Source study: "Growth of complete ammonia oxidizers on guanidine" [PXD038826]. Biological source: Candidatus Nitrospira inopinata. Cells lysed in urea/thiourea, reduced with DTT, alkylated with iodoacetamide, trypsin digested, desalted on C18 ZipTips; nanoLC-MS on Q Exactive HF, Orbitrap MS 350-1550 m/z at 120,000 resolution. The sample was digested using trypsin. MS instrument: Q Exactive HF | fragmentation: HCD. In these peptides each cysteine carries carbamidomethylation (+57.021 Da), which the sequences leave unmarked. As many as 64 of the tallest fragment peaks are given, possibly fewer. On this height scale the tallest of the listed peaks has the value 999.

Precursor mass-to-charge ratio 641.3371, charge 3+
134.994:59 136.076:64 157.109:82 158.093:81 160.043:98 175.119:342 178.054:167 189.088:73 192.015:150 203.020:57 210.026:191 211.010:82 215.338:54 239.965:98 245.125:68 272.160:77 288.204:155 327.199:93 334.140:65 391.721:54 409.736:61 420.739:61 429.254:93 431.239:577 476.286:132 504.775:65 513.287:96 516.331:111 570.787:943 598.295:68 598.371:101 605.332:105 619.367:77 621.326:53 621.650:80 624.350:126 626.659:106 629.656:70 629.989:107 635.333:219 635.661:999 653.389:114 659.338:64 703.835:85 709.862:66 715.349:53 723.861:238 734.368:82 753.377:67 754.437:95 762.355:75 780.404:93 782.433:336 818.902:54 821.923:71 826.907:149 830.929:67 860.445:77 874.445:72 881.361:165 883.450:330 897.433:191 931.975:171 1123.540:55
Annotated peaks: y1 +R 175.119, y4 +LTS 476.286, y5 +E 605.332, y6 +E 734.368, y7 +Y 897.433, y9++ +SR 570.787, y11++ +HE 703.835, y12++ +V 753.377, y13++ +F 826.907, y14++ +L 883.450, b4 516.331, b5 +H 653.389, b5++ 327.199, b6 +E 782.433, b6++ 391.721, b8++ +SR 513.287, b10++ +YE 659.338, b11++ +E 723.861, b12++ +L 780.404, b13++ +T 830.929, b14++ +S 874.445, y1-H2O 157.109, y1-NH3 158.093, y2-NH3 245.125, y9-NH3 1123.540, b8-NH3++ 504.775, b11-NH3++ 715.349, b13-H2O++ 821.923, a6 754.437, precursor-H2O+++ 635.333, precursor-NH3+++ 635.661, int. TS 189.088, imm Y 136.076
Peptide: RLFVHESRYEELTSR (99%)
Elemental formula: C84H132N26O26
Error: +4.6 ppm
Species: Candidatus Nitrospira
Observed mass: 1920.989 Da
Residues the ladder does not order: S7-R8